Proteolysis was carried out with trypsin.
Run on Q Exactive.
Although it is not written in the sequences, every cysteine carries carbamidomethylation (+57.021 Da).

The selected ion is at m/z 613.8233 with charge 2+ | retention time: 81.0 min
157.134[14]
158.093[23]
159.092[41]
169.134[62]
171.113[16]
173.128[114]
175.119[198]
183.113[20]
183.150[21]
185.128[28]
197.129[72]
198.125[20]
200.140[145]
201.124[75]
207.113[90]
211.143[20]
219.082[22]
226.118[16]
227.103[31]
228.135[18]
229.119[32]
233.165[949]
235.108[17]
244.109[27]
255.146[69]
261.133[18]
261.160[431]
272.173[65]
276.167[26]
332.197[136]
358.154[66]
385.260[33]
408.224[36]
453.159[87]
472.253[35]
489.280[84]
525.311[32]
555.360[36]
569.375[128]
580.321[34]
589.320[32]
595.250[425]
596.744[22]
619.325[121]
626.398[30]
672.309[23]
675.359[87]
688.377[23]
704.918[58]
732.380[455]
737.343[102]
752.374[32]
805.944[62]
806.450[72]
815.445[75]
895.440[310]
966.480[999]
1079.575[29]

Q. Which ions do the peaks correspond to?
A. 175.119 y1; 276.167 y2; 489.280 y4; 675.359 y5; 732.380 y6; 895.440 y7; 966.480 y8; 1079.575 y9; 261.160 b2; 332.197 b3; 158.093 y1-17; 472.253 y4-17; 233.165 a2; 157.134 internal IA-28; 173.128 internal VT-28; 183.113 internal VT-18; 185.128 internal IA; 201.124 internal VT; 207.113 internal AY-28; 235.108 internal AY; 244.109 internal GW; 358.154 internal GWN; 159.092 immonium W

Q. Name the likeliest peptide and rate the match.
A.
#1 FIAYGWNVTR: firm, 99%

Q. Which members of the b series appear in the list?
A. b2 and b3.

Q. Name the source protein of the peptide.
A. Transketolase (tkt, A0ABN7MG16, Nitrospira defluvii), residues 222 to 231.

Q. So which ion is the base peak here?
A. The ion at m/z 966.480 is y8, corresponding to the last 8 residues (AYGWNVTR), charge 1+.